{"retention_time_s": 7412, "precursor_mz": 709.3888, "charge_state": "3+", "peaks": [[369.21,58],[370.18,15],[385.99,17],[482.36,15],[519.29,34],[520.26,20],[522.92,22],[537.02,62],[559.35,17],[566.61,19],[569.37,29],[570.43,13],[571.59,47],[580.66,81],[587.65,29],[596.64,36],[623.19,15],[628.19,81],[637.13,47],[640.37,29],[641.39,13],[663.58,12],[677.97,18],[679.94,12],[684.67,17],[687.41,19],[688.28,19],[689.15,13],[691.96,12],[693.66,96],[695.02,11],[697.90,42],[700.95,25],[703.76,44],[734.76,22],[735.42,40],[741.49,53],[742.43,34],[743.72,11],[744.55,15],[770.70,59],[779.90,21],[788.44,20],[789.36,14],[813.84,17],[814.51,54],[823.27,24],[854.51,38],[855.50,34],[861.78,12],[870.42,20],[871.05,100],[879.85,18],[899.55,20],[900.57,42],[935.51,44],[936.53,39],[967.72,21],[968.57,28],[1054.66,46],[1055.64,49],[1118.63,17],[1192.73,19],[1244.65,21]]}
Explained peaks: y3 +PPR (369.21), y4 +L (482.36), y5 +S (569.37), y6 +A (640.37), y7 +T (741.49), y8 +L (854.51), y10 +SL (1054.66), y11 2+ +H (596.64), b5 (559.35), b6 +Q (687.41), b7 +T (788.44), b8 +F (935.51), b9 2+ +H (537.02), b10 2+ +S (580.66), b11 2+ +L (637.13), b12 2+ +L (693.66), b14 2+ +TA (779.90), b15 2+ +S (823.27), b18-H2O 2+ or y9 (967.72), p-H2O 3+ (703.76), y3 13C (370.18), y5 13C (570.43), y6 13C (641.39)
Sequence: (tmt)-GASGGQTFHSLLTASLPPR
Confidence in the match: 99%
PTMs: a TMT 6/10/11-plex tag on the N-terminus
Elemental formula: C91[13C]4H153N26[15N]O28
Mass error: -1.7 ppm
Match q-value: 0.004
Observed mass: 2125.145 Da

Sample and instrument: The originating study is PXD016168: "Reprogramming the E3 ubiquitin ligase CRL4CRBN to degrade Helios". This one is from Homo sapiens. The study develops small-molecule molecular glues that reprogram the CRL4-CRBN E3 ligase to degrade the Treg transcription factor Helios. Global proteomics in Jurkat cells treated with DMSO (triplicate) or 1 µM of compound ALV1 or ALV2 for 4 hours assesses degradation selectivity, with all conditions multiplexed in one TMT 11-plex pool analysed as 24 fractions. Sample conditions: run type: fraction series; strain: Jurkat; material: cells; health: T-cell acute lymphoblastic leukemia cell line; time: 4 hours; tmt channels: vehicle (DMSO) x3, ALV1 1 µM, ALV2 1 µM; fraction: 7. Protein digestion was performed with trypsin. Recorded with CID fragmentation (instrument: Orbitrap Fusion Lumos). Fragment masses are of low resolution, good to about 0.5 m/z.